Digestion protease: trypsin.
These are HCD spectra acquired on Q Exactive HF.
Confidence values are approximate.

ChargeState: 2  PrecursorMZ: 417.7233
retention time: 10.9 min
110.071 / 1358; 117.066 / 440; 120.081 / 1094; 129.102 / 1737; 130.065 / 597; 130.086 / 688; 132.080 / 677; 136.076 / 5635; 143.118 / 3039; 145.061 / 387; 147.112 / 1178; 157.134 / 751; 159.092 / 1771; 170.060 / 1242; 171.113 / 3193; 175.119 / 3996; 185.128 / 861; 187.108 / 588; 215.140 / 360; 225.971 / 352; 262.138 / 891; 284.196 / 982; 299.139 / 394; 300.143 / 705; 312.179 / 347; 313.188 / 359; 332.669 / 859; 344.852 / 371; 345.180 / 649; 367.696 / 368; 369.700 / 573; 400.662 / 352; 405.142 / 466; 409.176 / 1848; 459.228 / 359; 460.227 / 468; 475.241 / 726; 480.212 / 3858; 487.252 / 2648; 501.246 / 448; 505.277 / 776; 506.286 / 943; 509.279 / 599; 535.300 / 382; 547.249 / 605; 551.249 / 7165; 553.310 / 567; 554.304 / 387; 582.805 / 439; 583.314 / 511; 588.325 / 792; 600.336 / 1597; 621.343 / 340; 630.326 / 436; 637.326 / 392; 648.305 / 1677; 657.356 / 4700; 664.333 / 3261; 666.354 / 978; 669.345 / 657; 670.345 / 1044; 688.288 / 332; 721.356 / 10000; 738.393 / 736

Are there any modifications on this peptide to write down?
Yes, it carries oxidation on M6.

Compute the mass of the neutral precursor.
833.432 Da, obtained as 2 × (m/z − 1.00728).

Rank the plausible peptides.
LGLAAM[+15.9949]DK - very high, 99%

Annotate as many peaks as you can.
129.102 -> y1-H2O; 130.086 -> y1-NH3; 143.118 -> a2; 147.112 -> y1; 157.134 -> internal LA-CO; 171.113 -> b2; 185.128 -> internal LA; 262.138 -> y2; 284.196 -> b3; 313.188 -> internal GLAA; 332.669 -> y6^2+; 405.142 -> internal AAM[+15.9949]D; 409.176 -> y3; 480.212 -> y4; 487.252 -> y5-CH4SO; 551.249 -> y5; 600.336 -> y6-CH4SO; 657.356 -> y7-CH4SO; 664.333 -> y6; 721.356 -> y7